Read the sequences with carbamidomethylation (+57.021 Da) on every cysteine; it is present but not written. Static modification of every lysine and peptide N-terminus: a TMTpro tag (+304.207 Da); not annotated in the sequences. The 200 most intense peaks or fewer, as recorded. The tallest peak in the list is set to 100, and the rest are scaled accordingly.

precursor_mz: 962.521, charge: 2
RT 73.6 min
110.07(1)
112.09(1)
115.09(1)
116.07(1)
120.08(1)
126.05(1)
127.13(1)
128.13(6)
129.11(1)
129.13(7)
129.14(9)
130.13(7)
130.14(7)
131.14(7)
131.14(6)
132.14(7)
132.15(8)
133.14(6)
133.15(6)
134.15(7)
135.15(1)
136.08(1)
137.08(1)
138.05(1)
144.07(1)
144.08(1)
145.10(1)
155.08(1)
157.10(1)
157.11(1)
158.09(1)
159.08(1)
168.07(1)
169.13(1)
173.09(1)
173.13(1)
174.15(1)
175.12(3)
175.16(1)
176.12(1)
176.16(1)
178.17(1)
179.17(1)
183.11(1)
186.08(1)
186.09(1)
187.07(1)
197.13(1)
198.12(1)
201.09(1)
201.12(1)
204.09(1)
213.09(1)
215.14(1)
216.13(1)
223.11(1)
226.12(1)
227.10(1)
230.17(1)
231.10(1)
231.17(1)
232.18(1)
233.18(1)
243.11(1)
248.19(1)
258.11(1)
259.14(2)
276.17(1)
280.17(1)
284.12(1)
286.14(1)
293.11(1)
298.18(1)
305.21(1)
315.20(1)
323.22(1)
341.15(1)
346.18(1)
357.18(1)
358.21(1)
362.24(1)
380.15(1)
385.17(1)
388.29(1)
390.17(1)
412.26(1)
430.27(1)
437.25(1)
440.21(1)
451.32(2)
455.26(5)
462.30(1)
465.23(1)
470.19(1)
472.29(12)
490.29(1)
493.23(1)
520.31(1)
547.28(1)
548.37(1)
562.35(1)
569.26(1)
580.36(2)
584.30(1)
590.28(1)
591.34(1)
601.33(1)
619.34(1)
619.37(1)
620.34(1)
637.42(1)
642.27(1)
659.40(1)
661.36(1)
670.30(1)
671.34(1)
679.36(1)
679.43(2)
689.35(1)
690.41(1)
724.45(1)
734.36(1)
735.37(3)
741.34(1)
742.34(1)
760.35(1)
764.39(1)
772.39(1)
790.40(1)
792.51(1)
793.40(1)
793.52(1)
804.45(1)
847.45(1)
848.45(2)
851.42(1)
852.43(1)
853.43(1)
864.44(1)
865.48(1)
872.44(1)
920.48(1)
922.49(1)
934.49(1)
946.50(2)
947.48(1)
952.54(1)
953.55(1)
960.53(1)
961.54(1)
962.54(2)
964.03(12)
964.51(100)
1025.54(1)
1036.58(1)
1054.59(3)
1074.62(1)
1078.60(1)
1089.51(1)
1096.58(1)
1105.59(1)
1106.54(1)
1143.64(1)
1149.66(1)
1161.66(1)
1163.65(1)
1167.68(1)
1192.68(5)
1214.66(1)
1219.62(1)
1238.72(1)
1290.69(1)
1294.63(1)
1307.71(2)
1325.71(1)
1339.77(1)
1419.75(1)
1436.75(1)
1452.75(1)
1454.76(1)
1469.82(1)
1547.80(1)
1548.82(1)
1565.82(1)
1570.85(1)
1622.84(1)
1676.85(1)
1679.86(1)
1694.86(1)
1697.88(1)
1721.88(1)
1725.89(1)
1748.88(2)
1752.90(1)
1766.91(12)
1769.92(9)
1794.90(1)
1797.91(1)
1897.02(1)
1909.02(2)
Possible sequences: {"GQEDLILSYEPVTR": "90%"}
Molecular formula: C79[13C]7H139N19[15N]2O28
Share of listed intensity explained: 68%
Cleavages seen: 12 of 13
Order taken from the database: P11-V12
Fragment ions: 175.12 [y1], 276.17 [y2], 472.29 [y4], 601.33 [y5], 764.39 [y6], 851.42 [y7], 964.51 [y8], 362.24 [b1], 490.29 [b2], 619.34 [b3], 734.36 [b4], 847.45 [b5], 960.53 [b6], 1452.75 [b10], 157.11 [y1-H2O], 158.09 [y1-NH3], 259.14 [y2-NH3], 358.21 [y3-NH3], 455.26 [y4-NH3], 584.30 [y5-NH3], 946.50 [y8-H2O], 947.48 [y8-NH3], 462.30 [a2], 591.34 [a3], 169.13 [PV-CO internal], 173.13 [LS-CO internal], 183.11 [LS-H2O internal], 197.13 [PV internal], 201.12 [LS internal], 227.10 [EP internal], 258.11 [QE internal], 280.17 [PVT-H2O internal], 293.11 [YE internal], 298.18 [PVT internal], 380.15 [SYE internal], 390.17 [YEP internal], 493.23 [LSYE internal], 112.09 [imm R-NH3], 129.11 [imm R], 136.08 [imm Y], 305.21 [tag ion], 127.13 [reporter], 128.13 [reporter], 129.13 [reporter], 129.14 [reporter], 130.13 [reporter], 130.14 [reporter], 131.14 [reporter], 131.14 [reporter], 132.14 [reporter], 132.15 [reporter], 133.14 [reporter], 133.15 [reporter], 134.15 [reporter], 135.15 [reporter], 137.08 [imm Y+i], 176.12 [y1+i]

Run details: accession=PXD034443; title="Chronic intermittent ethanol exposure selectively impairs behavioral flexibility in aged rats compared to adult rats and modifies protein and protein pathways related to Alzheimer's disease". The sample is from Rattus norvegicus. The sample: material: hippocampus; time: aged (70 weeks old at start); tmt mix: ethanol gavage and water gavage rats; fraction: 16. Protease for the digest: trypsin. Instrument: Q Exactive HF.